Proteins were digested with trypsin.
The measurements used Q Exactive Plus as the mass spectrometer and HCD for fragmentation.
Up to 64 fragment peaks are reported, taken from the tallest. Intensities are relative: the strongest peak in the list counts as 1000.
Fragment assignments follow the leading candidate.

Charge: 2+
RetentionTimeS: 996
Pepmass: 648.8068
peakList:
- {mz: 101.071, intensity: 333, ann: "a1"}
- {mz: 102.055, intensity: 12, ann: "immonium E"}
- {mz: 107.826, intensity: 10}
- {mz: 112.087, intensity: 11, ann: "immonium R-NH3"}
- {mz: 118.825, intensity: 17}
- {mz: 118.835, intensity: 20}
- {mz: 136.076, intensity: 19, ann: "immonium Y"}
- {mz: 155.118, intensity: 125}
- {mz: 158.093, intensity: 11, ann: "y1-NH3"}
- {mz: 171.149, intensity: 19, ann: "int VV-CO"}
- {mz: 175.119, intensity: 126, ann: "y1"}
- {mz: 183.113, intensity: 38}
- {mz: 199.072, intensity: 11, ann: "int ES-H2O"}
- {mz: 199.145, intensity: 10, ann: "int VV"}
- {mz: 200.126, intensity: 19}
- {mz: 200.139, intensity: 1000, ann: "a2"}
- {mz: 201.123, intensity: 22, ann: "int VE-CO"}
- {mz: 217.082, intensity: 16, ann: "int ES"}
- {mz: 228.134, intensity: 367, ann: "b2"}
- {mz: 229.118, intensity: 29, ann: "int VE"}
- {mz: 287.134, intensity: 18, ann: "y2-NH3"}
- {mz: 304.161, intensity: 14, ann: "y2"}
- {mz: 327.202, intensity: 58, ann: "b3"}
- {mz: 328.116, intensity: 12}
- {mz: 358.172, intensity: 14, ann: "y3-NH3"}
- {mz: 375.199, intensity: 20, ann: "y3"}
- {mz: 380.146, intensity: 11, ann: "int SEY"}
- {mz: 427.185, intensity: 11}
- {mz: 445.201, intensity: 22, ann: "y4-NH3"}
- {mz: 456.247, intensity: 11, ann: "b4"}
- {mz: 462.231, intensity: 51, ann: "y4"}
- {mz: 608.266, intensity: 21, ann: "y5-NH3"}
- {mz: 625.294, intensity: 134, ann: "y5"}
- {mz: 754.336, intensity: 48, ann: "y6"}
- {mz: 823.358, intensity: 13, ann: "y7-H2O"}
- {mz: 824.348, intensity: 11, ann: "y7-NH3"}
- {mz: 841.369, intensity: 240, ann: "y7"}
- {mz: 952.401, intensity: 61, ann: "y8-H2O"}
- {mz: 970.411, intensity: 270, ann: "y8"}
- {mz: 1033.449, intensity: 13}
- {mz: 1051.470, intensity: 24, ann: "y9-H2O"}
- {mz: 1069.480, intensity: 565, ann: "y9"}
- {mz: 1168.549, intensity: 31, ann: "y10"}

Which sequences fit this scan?
(cam)-AVVESEYSAER [85%]

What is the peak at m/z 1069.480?
m/z 1069.480 is labelled y9, which refers to the last 9 residues (VESEYSAER), charge 1+.